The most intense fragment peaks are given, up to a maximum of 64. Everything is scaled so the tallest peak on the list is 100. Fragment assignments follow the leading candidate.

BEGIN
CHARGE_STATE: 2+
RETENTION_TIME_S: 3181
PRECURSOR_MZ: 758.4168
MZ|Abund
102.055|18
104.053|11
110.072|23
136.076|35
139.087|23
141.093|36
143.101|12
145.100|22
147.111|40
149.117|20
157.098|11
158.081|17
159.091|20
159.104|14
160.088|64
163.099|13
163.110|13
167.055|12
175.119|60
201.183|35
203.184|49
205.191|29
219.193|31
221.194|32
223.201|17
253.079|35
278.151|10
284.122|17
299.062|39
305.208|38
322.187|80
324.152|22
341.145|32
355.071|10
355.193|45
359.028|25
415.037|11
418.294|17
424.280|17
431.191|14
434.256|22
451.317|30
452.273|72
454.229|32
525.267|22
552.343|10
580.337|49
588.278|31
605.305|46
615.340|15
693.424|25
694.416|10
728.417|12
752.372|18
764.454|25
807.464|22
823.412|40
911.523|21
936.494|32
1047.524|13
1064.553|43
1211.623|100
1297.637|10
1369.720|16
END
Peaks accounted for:
ion	m/z
imm E	102.055
y1	175.119
int PGE	284.122
y2	322.187
int FPGE	431.191
a2	552.343
b2	580.337
y5-NH3	588.278
y5	605.305
b3	693.424
y6	752.372
b4	764.454
y7	823.412
b5	911.523
y8	936.494
y9-NH3	1047.524
y9	1064.553
Hits:
1) [+304.2054]-FQIAFPGEFR, 99%
Chemical formula: C66[13C]7H106N17[15N]O17
Calculated monoisotopic mass: 1514.8189 Da
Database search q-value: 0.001
Protein match: LolA-like domain-containing protein (C7M84_012047, A0A3R7M0N7)

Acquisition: The sample was taken from Penaeus vannamei. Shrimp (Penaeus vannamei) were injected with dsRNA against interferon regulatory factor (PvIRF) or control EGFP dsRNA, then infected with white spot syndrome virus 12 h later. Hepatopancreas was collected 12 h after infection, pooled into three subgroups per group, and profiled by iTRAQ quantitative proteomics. Enzyme used for proteolysis: trypsin. Source instrument: Q Exactive HF.